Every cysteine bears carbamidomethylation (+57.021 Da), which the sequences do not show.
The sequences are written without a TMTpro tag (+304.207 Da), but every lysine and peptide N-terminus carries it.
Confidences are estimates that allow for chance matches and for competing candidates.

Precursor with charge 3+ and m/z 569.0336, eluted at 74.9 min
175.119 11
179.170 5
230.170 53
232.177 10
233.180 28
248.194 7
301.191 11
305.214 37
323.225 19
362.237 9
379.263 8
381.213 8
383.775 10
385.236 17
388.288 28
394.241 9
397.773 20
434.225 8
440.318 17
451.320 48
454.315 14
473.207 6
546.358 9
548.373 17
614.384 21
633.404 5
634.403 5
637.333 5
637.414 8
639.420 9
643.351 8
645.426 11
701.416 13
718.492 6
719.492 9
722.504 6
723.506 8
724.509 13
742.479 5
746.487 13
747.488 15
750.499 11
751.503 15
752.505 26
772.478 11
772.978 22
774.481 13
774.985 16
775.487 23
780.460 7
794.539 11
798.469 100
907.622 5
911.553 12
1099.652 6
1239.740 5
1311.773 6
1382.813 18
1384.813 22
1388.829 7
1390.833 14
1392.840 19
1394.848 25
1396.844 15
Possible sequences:
1. GKLPSYK - 99%
Modifications: only the fixed ones
Explained intensity: 31%
Organism: Mus musculus
Fragment ions: 798.47 [y4] | 451.32 [y1] | 305.21 [cleaved tag] | 614.38 [y2] | 397.77 [b2 2+] | 454.32 [b3 2+] | 701.42 [y3] | 911.55 [y5] | 794.54 [b2] | 362.24 [b1] | 546.36 [b5 2+] | 780.46 [y4-H2O] | 907.62 [b3]

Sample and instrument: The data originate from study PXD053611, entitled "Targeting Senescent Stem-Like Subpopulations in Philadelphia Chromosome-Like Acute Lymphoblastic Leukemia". Source organism: Mus musculus. The sample: run type: fraction series; material: leukemia cells from xenograft; health: CRLF2-rearranged Ph-like B-cell acute lymphoblastic leukemia; treatment: ruxolitinib in vivo; extract: TiO2 phosphopeptide enrichment; mixed channels: ruxolitinib 0, 3, 7, 28, 56 days in two xenograft models; fraction: 20. The peptides come from proteins digested with trypsin. Setup: Q Exactive HF, HCD.